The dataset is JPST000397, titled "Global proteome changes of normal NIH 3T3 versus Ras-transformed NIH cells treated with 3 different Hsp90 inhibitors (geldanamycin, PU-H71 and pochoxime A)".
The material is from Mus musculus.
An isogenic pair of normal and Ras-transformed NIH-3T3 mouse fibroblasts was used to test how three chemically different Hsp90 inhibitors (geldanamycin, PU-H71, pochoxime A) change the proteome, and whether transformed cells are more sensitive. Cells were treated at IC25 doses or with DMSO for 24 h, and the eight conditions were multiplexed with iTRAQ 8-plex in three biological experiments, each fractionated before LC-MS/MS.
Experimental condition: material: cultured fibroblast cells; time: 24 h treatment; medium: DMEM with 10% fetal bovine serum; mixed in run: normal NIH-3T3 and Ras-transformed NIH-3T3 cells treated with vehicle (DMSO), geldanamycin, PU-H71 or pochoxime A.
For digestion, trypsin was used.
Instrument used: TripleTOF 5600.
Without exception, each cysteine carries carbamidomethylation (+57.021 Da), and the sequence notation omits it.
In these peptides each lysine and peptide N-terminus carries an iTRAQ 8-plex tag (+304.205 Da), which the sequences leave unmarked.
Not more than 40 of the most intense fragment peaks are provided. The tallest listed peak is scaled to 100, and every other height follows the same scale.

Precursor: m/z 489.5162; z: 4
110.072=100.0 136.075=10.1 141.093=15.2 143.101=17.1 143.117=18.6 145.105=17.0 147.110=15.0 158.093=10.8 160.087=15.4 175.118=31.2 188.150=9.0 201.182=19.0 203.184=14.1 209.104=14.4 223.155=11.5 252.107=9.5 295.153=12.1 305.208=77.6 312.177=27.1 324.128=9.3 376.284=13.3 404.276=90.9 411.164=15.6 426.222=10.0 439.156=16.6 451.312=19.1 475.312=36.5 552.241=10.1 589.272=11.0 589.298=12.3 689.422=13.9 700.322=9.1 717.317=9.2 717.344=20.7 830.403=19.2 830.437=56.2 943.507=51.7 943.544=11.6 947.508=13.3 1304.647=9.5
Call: VAVNDAHLLQYNHR isolated at M+1
Confidence in the match: 0.90
Alternative assignments: none in contention
PTMs: only the fixed ones | Formula: C79[13C]7H136N27[15N]O24 | Monoisotopic mass: 1953.0487 Da | Share of listed intensity explained: 57% | Bonds covered: 8 of 13 | Precursor neutral mass: 1954.036 Da (M+1 peak)
Fragment matches: 175.118: y1, 312.177: y2, 426.222: y3, 717.344: y5, 830.437: y6, 943.507: y7, 404.276: b1, 475.312: b2, 158.093: y1-NH3, 295.153: y2-NH3, 700.322: y5-NH3, 376.284: a1, 209.104: int. AH, 252.107: int. NH, 324.128: int. DAH, 110.072: imm H, 136.075: imm Y